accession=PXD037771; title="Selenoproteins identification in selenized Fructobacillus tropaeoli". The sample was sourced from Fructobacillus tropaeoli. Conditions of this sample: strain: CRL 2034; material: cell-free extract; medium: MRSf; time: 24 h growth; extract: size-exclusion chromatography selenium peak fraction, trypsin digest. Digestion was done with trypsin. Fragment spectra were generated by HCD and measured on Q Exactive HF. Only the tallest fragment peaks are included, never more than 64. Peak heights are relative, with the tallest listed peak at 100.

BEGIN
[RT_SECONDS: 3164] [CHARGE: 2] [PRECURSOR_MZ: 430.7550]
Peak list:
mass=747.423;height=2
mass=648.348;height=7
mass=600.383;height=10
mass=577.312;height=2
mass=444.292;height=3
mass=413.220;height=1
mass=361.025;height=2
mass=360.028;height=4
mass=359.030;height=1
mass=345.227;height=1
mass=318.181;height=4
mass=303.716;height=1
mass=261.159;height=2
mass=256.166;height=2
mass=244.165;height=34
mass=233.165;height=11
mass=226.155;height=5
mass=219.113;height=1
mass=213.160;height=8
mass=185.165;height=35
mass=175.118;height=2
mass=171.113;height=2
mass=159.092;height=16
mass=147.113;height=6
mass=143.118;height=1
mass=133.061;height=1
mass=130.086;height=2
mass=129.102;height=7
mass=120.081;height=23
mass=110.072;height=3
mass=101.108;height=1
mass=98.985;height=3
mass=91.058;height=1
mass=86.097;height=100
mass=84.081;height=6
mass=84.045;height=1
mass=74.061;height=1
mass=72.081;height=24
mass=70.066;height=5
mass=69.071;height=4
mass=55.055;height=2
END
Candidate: IVAFWPK
Assignment confidence: 99%
Competing matches: none
Modifications: none | Calculated mass: 859.4956 Da | Precursor error: -0.2 ppm | Intensity explained: 84% | Precursor neutral mass: 859.495 Da | Stretches of unproven order: F4-W5
Peak assignments: y1+ +K at 147.113, y2+ +P at 244.165, y4+ +FW at 577.312, y5+ +A at 648.348, y6+ +V at 747.423, b2+ +IV at 213.160, y1-H2O+ at 129.102, y1-NH3+ at 130.086, y2-H2O+ at 226.155, y3-NH3+ at 413.220, a2+ at 185.165, internal VA-CO at 143.118, internal VA at 171.113, internal AF at 219.113, internal VAF at 318.181, imm P at 70.066, imm V at 72.081, imm K-NH3 at 84.081, imm L/I at 86.097, imm K at 101.108, imm F at 120.081, imm W at 159.092